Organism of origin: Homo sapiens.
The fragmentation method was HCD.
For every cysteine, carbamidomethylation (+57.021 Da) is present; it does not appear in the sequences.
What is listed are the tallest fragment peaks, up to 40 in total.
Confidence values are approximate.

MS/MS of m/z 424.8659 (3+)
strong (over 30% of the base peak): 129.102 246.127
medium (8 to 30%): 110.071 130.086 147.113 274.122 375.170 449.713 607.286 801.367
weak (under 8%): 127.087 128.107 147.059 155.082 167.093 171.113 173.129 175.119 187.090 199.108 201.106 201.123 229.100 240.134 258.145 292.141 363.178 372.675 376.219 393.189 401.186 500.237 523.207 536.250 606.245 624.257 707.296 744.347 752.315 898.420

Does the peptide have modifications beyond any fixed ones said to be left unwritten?
Yes. Reportable: carbamylation on the N-terminus.

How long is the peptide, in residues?
11 residues long.

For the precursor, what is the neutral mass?
That works out to 1271.576 Da: (m/z − 1.00728) × 3.

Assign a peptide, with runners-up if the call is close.
[+43.0058]-MVTPGHACTQK
Match probability: 0.99

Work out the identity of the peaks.
110.071 [immonium H], 127.087 [internal PG-28], 129.102 [y1-18], 130.086 [y1-17], 147.059 [a1], 147.113 [y1], 155.082 [internal PG], 171.113 [internal TP-28], 173.129 [internal VT-28], 199.108 [internal TP], 201.123 [internal VT], 246.127 [a2], 258.145 [y2-17], 274.122 [b2], 292.141 [internal PGH], 363.178 [internal PGHA], 372.675 [y6^2], 375.170 [b3], 376.219 [y3], 393.189 [internal TPGH], 401.186 [y7^2], 449.713 [y8^2], 500.237 [y9^2], 523.207 [internal PGHAC], 536.250 [y4], 607.286 [y5], 624.257 [internal PGHACT], 744.347 [y6], 801.367 [y7], 898.420 [y8]

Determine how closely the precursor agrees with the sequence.
Expected m/z 424.8656; deviation +0.6 ppm.

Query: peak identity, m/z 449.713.
m/z 449.713 is assigned as y8^2, that is, the last 8 residues (PGHACTQK), charge 2+.

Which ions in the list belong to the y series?
y1, y3, y4, y5, y6, y7, y8 and y9.

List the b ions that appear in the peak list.
b2 and b3.